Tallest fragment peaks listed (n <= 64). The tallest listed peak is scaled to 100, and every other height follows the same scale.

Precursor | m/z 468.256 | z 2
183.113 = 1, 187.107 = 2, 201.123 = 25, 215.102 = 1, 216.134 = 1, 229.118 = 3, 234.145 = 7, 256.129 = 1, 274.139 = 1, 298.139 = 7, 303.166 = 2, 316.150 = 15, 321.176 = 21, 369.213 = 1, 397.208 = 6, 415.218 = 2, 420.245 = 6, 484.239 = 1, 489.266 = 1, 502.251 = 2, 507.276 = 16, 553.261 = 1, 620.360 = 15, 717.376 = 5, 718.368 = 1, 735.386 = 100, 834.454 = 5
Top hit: TVDLSVSSK
Confidence: 99%
Mods: none
Chemical formula: C39H70N10O16
Explained intensity: 95%
Bond coverage: 7 of 8
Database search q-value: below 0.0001
Annotated peaks:
m/z 183.11: b2-H2O
m/z 187.11: internal-SV
m/z 201.12: b2
m/z 215.10: internal-VD
m/z 216.13: y2-H2O
m/z 229.12: internal-DL
m/z 234.15: y2
m/z 256.13: internal-SVS-H2O
m/z 274.14: internal-SVS
m/z 298.14: b3-H2O
m/z 303.17: y3-H2O
m/z 316.15: b3
m/z 321.18: y3
m/z 415.22: internal-VDLS
m/z 420.25: y4
m/z 489.27: y5-H2O
m/z 507.28: y5
m/z 620.36: y6
m/z 717.38: y7-H2O
m/z 735.39: y7
m/z 834.45: y8

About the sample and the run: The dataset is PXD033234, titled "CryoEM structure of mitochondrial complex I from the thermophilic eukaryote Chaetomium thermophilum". Biological source: Thermochaetoides thermophila. Experimental condition: material: purified mitochondrial complex I. Digestion: trypsin. Measured on Orbitrap Fusion Lumos (HCD).